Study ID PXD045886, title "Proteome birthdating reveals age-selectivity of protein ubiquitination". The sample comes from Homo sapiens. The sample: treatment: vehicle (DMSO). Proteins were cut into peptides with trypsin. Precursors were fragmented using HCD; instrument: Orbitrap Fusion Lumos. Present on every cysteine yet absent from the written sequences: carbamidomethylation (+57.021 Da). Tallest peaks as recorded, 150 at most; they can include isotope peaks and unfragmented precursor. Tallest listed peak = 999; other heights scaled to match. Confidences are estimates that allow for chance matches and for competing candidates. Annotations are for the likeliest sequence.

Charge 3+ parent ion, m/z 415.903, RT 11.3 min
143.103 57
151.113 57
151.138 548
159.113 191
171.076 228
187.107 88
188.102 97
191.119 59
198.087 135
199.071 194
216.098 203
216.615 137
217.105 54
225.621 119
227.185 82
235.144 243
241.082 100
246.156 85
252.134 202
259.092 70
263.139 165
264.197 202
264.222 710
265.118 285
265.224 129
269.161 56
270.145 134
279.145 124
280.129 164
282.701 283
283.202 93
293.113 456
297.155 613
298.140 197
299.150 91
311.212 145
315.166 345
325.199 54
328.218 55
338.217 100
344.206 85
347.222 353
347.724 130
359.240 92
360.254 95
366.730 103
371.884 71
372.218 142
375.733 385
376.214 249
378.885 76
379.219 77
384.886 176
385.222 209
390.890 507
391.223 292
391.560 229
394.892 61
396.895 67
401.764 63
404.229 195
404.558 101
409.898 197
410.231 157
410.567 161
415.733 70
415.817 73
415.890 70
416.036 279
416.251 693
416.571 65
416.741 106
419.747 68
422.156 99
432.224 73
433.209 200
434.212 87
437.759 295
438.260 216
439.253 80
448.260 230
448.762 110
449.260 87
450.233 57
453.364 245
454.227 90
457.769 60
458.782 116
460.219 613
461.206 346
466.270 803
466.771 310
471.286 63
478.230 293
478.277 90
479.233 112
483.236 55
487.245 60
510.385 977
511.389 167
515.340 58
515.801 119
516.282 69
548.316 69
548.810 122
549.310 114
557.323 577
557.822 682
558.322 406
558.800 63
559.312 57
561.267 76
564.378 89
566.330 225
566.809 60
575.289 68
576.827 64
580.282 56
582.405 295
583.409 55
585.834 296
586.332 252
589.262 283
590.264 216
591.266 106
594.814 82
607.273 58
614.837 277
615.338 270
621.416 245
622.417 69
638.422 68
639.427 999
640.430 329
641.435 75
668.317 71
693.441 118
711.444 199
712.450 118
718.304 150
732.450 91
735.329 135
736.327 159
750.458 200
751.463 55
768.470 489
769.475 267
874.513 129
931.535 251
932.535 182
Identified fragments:
m/z 151.138: y1
m/z 639.427: y5
m/z 768.470: y6
m/z 931.535: y7
m/z 466.270: y7(2+)
m/z 515.801: y8(2+)
m/z 344.206: y8(3+)
m/z 216.098: b2
m/z 315.166: b3
m/z 478.230: b4
m/z 607.273: b5
m/z 621.416: y5-H2O
m/z 311.212: y5-H2O(2+)
m/z 750.458: y6-H2O
m/z 375.733: y6-H2O(2+)
m/z 198.087: b2-H2O
m/z 199.071: b2-NH3
m/z 297.155: b3-H2O
m/z 298.140: b3-NH3
m/z 460.219: b4-H2O
m/z 461.206: b4-NH3
m/z 589.262: b5-H2O
m/z 188.102: a2
m/z 450.233: a4
m/z 409.898: precursor-H2O(3+)
m/z 360.254: NLK[+4.0251] internal
m/z 410.231: precursor-H2O(3+) 13C
m/z 410.567: precursor-H2O(3+) 13C2
m/z 466.771: y7(2+) 13C
m/z 479.233: b4 13C
m/z 590.264: b5-H2O 13C
m/z 591.266: b5-H2O 13C2
m/z 622.417: y5-H2O 13C
m/z 640.430: y5 13C
m/z 641.435: y5 13C2
m/z 751.463: y6-H2O 13C
m/z 769.475: y6 13C
m/z 932.535: y7 13C
Proposed peptides: {"TNVYENLK[+4.0251]EK[+4.0251]": "25%", "TNYVENLK[+4.0251]EK[+4.0251]": "5%"}